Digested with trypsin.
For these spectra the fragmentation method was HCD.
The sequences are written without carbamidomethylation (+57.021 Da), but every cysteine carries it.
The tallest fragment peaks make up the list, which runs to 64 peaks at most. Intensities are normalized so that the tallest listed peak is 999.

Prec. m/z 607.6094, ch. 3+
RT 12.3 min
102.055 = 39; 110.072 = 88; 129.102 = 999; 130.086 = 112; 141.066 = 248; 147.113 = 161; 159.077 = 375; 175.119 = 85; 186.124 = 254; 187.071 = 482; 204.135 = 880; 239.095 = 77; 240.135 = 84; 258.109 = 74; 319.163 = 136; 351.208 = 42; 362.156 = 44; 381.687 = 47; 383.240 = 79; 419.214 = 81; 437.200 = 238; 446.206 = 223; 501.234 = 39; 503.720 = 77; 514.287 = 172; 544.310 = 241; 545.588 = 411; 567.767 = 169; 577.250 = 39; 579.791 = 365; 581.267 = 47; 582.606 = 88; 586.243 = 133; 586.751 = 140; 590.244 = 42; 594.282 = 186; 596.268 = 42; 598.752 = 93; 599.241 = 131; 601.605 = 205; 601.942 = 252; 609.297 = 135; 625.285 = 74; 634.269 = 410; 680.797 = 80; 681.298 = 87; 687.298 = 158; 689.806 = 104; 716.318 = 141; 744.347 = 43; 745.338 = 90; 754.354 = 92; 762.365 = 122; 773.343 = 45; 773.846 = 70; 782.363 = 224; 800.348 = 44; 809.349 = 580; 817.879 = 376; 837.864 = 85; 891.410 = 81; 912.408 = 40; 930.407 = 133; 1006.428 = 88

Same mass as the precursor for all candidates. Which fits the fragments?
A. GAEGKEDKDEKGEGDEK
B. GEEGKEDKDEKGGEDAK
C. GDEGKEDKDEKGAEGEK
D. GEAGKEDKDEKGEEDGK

D
Looking at matched b and y ions, we get 19 for A, 7 for B, 3 for C and 23 for D.

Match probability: 99%
Peak annotations: [(102.055, "imm(E)"), (129.102, "y1-H2O"), (130.086, "y1-NH3"), (147.113, "y1"), (159.077, "a2"), (186.124, "y2-H2O"), (187.071, "b2"), (204.135, "y2"), (258.109, "b3"), (319.163, "y3"), (381.687, "y7 2+"), (437.200, "y8-H2O 2+"), (446.206, "y8 2+"), (503.720, "y9 2+"), (545.588, "y15 3+"), (567.767, "y10 2+"), (577.250, "y5"), (594.282, "b11 2+"), (601.605, "parent-H2O 3+"), (601.942, "parent-NH3 3+"), (625.285, "y11 2+"), (634.269, "y6"), (680.797, "y12-H2O 2+"), (681.298, "y12-NH3 2+"), (687.298, "b7"), (689.806, "y12 2+"), (744.347, "y7-H2O"), (745.338, "y7-NH3"), (762.365, "y7"), (773.846, "y14-NH3 2+"), (782.363, "y14 2+"), (800.348, "b15-H2O 2+"), (809.349, "b15 2+"), (817.879, "y15 2+"), (837.864, "b16 2+"), (891.410, "y8"), (912.408, "b9-H2O"), (930.407, "b9"), (1006.428, "y9")]